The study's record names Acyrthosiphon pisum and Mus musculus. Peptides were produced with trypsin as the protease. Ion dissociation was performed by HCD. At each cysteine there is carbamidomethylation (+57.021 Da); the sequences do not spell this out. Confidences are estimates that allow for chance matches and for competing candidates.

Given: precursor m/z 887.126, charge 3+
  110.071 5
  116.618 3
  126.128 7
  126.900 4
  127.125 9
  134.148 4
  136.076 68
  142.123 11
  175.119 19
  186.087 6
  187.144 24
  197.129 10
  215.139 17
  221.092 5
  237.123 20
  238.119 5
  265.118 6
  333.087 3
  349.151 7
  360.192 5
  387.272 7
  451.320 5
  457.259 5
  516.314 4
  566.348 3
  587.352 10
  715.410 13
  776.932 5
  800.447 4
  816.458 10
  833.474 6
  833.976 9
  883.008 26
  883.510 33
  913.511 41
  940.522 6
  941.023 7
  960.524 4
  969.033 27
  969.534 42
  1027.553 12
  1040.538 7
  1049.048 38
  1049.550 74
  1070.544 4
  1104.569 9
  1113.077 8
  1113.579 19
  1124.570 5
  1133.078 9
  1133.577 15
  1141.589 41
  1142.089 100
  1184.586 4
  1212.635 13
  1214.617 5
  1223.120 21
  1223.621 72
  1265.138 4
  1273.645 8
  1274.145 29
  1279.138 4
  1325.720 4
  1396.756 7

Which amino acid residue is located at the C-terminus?
Arginine (R)

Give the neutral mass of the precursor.
2658.356 Da, calculated as (m/z − 1.00728) × 3.

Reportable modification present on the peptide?
No, none.

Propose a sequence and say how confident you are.
ITYGQCGDVLRALGQNPTQAEVLR (very strong, 99%)

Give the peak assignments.
y21²⁺ isotope = 1142.089, y19²⁺ isotope = 1049.550, imm(Y) = 136.076, y18²⁺ isotope = 969.534, y21²⁺ = 1141.589, y8 = 913.511, y19²⁺ = 1049.048, y16²⁺ isotope = 883.510, y18²⁺ = 969.033, y16²⁺ = 883.008, a2 = 187.144, y22²⁺ = 1223.120, internal TY-CO = 237.123, y20²⁺ isotope = 1113.579, y1 = 175.119, b2 = 215.139, y21-NH3²⁺ isotope = 1133.577, y11 = 1212.635, y6 = 715.410, y9 = 1027.553, b2-H2O = 197.129, y5 = 587.352, y7 = 816.458, y21-NH3²⁺ = 1133.078, y15²⁺ isotope = 833.976, y20-NH3²⁺ = 1104.569, y20²⁺ = 1113.077, y23²⁺ = 1273.645, y17²⁺ isotope = 941.023, y3 = 387.272, internal YGQ = 349.151, y19-NH3²⁺ = 1040.538, y13 = 1396.756, internal GQ = 186.087, y15²⁺ = 833.474, internal TY = 265.118, y17²⁺ = 940.522, y14²⁺ = 776.932, y22-NH3²⁺ = 1214.617, internal YG = 221.092, b3-H2O = 360.192, y8²⁺ = 457.259, y12 = 1325.720, y23-NH3²⁺ = 1265.138, y4 = 516.314, y18-NH3²⁺ = 960.524, internal CGD = 333.087

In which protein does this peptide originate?
Myosin light chain 3 (Myl3, P09542, Mus musculus), residues 80 to 103.

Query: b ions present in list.
b2.